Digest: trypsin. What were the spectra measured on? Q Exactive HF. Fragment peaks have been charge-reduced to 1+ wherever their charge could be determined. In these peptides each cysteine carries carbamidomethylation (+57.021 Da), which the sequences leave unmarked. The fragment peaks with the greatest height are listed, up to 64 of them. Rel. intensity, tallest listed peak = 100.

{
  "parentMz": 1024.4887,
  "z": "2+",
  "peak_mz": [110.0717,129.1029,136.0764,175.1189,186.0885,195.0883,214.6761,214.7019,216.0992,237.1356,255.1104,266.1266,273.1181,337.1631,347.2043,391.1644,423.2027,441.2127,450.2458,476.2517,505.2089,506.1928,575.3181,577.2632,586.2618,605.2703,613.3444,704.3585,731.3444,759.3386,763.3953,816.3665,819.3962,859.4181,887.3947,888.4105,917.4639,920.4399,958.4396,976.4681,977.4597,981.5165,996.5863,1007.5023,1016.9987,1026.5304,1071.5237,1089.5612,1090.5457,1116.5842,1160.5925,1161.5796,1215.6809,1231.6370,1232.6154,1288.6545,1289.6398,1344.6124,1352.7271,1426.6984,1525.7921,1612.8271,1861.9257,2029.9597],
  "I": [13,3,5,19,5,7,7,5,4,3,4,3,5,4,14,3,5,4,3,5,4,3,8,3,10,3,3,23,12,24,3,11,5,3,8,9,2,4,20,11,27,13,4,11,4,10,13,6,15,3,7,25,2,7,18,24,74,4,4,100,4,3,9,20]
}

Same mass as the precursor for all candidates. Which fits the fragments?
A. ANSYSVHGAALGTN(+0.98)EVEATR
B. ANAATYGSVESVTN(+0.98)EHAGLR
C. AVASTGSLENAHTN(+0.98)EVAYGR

A = ANSYSVHGAALGTN(+0.98)EVEATR. Per candidate, the matched b and y ions number 22 for A, 2 for B and 1 for C.

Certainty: very strong, 99%
Ion assignments: Imm-H (110.0717), Imm-Y (136.0764), y1+ (175.1189), b2+ (186.0885), internal HG (195.0883), internal VH (237.1356), b3-H2O+ (255.1104), internal HGA (266.1266), b3+ (273.1181), internal HGAA (337.1631), y3+ (347.2043), y4+ (476.2517), b5-H2O+ (505.2089), b5-NH3+ (506.1928), y5+ (575.3181), y6+ (704.3585), b7+ (759.3386), y15++ (763.3953), b8+ (816.3665), y7+ (819.3962), b9+ (887.3947), y8+ (920.4399), b10+ (958.4396), y9+ (977.4597), b11+ (1071.5237), y10+ (1090.5457), y11+ (1161.5796), y12+ (1232.6154), y13+ (1289.6398), b14+ (1344.6124), y14+ (1426.6984)